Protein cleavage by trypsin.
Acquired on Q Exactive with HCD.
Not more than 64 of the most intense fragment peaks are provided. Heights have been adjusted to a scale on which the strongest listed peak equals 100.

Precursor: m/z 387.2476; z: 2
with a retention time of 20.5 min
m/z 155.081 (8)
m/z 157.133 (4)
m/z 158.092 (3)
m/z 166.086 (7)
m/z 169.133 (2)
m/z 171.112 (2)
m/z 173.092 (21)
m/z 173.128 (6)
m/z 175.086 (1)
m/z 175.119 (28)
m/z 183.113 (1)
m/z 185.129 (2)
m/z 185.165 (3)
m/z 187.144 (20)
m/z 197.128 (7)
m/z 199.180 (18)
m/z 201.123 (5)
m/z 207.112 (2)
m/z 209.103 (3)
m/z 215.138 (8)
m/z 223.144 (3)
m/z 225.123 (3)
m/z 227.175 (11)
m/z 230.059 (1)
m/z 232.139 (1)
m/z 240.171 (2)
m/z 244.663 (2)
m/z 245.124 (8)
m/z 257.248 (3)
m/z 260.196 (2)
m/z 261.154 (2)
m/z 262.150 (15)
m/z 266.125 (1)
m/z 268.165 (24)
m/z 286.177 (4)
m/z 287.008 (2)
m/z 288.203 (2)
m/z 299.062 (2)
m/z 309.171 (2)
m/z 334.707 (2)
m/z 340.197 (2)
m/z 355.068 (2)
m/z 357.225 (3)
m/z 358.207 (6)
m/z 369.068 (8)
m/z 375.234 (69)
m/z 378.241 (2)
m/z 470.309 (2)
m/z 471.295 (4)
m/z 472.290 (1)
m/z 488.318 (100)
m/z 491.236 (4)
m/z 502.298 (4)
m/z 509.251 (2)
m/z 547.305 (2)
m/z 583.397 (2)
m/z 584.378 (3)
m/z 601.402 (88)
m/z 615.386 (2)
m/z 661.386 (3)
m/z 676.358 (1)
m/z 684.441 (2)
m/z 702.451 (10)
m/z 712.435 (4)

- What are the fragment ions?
  y1	175.119
y2	262.150
y3	375.234
y4	488.318
y4++	244.663
y5	601.402
y6	702.451
b2	173.092
b3	286.177
y1-NH3	158.092
y2-NH3	245.124
y3-H2O	357.225
y3-NH3	358.207
y4-H2O	470.309
y4-NH3	471.295
y5-H2O	583.397
y5-NH3	584.378
y6-H2O	684.441
b2-H2O	155.081
b3-H2O	268.165
precursor-H2O++	378.241
int(LS-CO)	173.128
int(LS-H2O)	183.113
int(TL-CO)	187.144
int(TL-H2O)	197.128
int(LL-CO)	199.180
int(LS)	201.123
int(TL)	215.138
int(LL)	227.175

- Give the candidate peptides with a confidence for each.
  ATLLLSR
Certainty: secure

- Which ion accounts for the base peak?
  Peak m/z 488.318 -> y4: the last 4 residues (LLSR), charge 1+.

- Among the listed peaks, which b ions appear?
  b2 and b3.

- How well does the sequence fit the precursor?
  Compared with the calculated m/z (387.2476), the error amounts to -0.1 ppm.

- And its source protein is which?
  Vacuolar cation/proton exchanger (LOC104214278, A0A1U7V760, Nicotiana sylvestris), residues 233 to 239 (not unique: other genes encoding it, 3).